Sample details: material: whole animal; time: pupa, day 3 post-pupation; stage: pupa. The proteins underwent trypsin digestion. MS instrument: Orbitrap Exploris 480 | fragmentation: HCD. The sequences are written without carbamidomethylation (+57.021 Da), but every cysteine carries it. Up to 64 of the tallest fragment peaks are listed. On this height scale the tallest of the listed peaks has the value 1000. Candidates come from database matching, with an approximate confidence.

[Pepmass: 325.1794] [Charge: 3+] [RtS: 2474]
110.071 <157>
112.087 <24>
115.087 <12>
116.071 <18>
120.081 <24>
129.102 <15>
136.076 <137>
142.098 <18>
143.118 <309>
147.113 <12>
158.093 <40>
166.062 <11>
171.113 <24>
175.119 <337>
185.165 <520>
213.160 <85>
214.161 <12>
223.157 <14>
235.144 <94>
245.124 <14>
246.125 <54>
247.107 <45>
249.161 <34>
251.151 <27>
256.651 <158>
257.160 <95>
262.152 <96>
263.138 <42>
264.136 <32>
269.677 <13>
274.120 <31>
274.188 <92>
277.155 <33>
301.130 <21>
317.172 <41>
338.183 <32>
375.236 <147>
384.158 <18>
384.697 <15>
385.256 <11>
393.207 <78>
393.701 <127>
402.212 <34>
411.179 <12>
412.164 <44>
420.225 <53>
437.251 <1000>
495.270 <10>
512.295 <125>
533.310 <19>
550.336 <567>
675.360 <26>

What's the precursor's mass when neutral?
972.516 Da, from (m/z − 1.00728) × 3.

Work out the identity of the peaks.
175.119,y1
262.152,y2
375.236,y3
512.295,y4
256.651,y4++
675.360,y5
338.183,y5++
402.212,y6++
171.113,b2
158.093,y1-NH3
245.124,y2-NH3
495.270,y4-NH3
393.207,y6-H2O++
393.701,y6-NH3++
143.118,a2
110.071,Imm-H
112.087,Imm-R-NH3
136.076,Imm-Y

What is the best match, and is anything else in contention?
GLQYHLSR
Confidence: 99%

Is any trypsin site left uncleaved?
None present.

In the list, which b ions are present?
b2.

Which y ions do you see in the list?
y1, y2, y3, y4, y5 and y6.

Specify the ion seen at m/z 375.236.
The peak at m/z 375.236 is y3: the last 3 residues (LSR), charge 1+.